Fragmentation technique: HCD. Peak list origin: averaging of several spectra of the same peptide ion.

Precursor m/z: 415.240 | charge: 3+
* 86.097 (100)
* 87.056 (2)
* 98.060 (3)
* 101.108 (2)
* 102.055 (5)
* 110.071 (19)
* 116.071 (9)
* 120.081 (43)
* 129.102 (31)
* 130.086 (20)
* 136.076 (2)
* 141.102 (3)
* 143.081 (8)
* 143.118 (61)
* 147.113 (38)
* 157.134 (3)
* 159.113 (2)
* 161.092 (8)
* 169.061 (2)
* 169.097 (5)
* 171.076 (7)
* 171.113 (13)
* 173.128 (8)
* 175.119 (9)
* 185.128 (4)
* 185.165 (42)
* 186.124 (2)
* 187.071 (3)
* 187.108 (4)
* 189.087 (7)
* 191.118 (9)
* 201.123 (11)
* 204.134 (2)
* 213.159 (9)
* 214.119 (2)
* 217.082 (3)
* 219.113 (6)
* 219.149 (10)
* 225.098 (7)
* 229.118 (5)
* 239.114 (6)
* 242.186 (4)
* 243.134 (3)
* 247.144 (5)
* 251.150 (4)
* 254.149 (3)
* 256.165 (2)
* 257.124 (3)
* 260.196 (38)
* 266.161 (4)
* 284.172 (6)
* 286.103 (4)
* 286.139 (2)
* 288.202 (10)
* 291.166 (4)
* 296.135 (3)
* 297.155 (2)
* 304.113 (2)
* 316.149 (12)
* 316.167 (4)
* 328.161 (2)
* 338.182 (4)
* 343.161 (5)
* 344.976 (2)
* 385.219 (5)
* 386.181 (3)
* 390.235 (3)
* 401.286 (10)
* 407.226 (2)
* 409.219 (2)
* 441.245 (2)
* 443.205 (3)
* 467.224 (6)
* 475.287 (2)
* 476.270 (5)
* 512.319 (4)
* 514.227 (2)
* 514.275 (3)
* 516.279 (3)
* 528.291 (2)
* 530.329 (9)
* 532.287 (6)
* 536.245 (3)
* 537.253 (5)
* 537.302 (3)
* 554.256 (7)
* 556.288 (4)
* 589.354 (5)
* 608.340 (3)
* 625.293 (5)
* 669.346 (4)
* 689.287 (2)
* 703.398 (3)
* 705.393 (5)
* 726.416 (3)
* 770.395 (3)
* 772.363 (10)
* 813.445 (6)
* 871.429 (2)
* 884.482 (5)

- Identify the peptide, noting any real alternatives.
  IVFASHLTDIK
Probability correct: 99%

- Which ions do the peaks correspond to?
  86.10 -> imm L/I, 120.08 -> imm F, 185.17 -> a2, 260.20 -> y2, 147.11 -> y1, 129.10 -> y1-H2O, 130.09 -> y1-NH3, 110.07 -> imm H, 201.12 -> internal DI-CO, 219.15 -> internal VF-CO, 191.12 -> internal FA-CO, 213.16 -> b2, 189.09 -> internal TD-CO, 225.10 -> internal SH, 813.45 -> y7, 219.11 -> internal FA, 467.22 -> internal HLTD, 589.35 -> y5, 884.48 -> y8, 229.12 -> internal DI, 476.27 -> y4, 247.14 -> internal VF, 242.19 -> y2-H2O, 251.15 -> internal HL, 338.18 -> internal SHL, 443.21 -> internal FASH, 726.42 -> y6, 296.14 -> internal ASH, 516.28 -> y9++, 217.08 -> internal TD, 407.23 -> y7++, 101.11 -> imm K, 409.22 -> internal ASHL

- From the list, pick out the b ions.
  b2.

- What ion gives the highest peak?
  Peak m/z 86.097 -> imm L/I: the immonium ion of leucine or isoleucine.

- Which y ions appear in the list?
  y1, y2, y4, y5, y6, y7, y8 and y9.

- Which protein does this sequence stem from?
  Putative transposon gamma-delta 80.3 kDa protein (tnpX, Q00042), residues 540 to 550.